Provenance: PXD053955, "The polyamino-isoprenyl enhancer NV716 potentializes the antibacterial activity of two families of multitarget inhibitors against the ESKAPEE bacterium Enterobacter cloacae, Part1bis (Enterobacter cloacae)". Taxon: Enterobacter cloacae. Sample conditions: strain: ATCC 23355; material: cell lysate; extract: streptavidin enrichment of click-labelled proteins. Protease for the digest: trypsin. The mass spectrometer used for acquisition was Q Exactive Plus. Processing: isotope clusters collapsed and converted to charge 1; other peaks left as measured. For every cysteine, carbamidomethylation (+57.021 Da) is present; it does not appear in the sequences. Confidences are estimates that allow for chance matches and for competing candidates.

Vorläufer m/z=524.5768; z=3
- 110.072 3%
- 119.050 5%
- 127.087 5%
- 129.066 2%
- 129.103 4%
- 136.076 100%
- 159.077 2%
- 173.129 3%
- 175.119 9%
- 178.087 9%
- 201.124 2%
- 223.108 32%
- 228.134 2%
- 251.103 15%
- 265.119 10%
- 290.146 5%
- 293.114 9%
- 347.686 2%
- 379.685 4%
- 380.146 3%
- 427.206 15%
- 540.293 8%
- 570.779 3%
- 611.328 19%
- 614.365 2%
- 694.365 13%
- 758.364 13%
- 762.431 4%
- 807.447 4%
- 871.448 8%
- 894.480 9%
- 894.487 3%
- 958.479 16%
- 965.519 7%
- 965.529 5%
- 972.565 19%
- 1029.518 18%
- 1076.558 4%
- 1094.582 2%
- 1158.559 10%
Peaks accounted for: y1 +R = 175.119; y2 +D = 290.146; y3 +H = 427.206; y4 +L = 540.293; y5 +A = 611.328; y6 +M[Oxidation] = 758.364; y6 2+ = 379.685; y7 +L = 871.448; y8 +S = 958.479; y9 +A = 1029.518; y10 +E = 1158.559; b2 +YS = 251.103; y6-CH4SO = 694.365; y6-CH4SO 2+ = 347.686; y7-CH4SO = 807.447; y8-CH4SO = 894.480; y9-CH4SO = 965.519; y10-H2O 2+ = 570.779; a2 = 223.108; int(AS) = 159.077; int(SL-CO) = 173.129; int(SL) = 201.124; int(YE-CO) = 265.119; int(YE) = 293.114; int(SYE) = 380.146; imm H = 110.072; imm Y = 136.076
Likeliest peptide: YSYEASLM[Oxidation]ALHDR 99%
PTMs: oxidation on M8 | Error: -0.0 ppm | Bonds covered: 11 of 12 | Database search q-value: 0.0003 | Neutral mass: 1570.709 Da